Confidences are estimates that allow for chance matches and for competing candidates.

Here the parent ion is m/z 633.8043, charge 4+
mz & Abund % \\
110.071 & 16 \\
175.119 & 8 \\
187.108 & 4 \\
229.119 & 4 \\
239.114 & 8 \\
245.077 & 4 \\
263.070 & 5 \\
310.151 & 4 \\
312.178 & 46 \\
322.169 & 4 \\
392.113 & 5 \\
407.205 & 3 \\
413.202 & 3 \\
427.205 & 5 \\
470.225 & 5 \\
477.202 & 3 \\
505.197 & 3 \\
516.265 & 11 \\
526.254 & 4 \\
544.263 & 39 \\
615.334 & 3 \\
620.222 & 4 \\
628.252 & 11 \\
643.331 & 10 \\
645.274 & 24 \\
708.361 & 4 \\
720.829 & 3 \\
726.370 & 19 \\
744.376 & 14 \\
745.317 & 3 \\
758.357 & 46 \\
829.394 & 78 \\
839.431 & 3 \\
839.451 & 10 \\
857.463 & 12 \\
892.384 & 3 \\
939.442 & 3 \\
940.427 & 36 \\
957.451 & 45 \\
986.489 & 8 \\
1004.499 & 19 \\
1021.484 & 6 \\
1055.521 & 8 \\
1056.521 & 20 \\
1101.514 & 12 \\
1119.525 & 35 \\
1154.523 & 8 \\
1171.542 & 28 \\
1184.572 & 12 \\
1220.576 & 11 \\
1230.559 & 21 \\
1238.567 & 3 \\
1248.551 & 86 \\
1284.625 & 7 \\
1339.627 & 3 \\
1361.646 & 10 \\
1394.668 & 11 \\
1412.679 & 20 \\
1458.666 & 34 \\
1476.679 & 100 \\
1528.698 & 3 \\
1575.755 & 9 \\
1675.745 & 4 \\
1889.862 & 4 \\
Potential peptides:
1. HTAPHVTLM[Oxidation]DEIDVQALW[Dioxidation]DHR: probable
Monoisotopic mass: 2531.1863 Da
Intensity explained: 85%
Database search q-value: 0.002
Assignments: b13 (1476.679); y6 (829.394); y2 (312.178); y5 (758.357); y7 (957.451); b5 (544.263); y7-NH3 (940.427); b10 (1119.525); b13-H2O (1458.666); y9 (1171.542); y4 (645.274); b11-H2O (1230.559); y8 (1056.521); b13-CH4SO (1412.679); b9 (1004.499); b7-H2O (726.370); Imm-H (110.071); b7 (744.376); b11-CH4SO (1184.572); b8 (857.463); b10-H2O (1101.514); a5 (516.265); y4-NH3 (628.252); b6 (643.331); b8-H2O (839.451); b12 (1361.646); b14 (1575.755); b2 (239.114); y1 (175.119); b10-CH4SO (1055.521); y9-NH3 (1154.523); b9-H2O (986.489); y10 (1284.625); y7-H2O(2+) (470.225); internal M[Oxidation]D (263.070); y3 (427.205); internal M[Oxidation]DE (392.113); y15 (1889.862); internal ID (229.119); internal DE (245.077); y13 (1675.745); b5-H2O (526.254); b3 (310.151); b6(2+) (322.169); a6 (615.334); y7-H2O (939.442); y12 (1528.698); b4 (407.205); internal TLM[Oxidation]D (477.202); internal LM[Oxidation]DE (505.197)

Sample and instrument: Taxon: Staphylococcus aureus. The digest was prepared with trypsin. Measured on Orbitrap Fusion Lumos.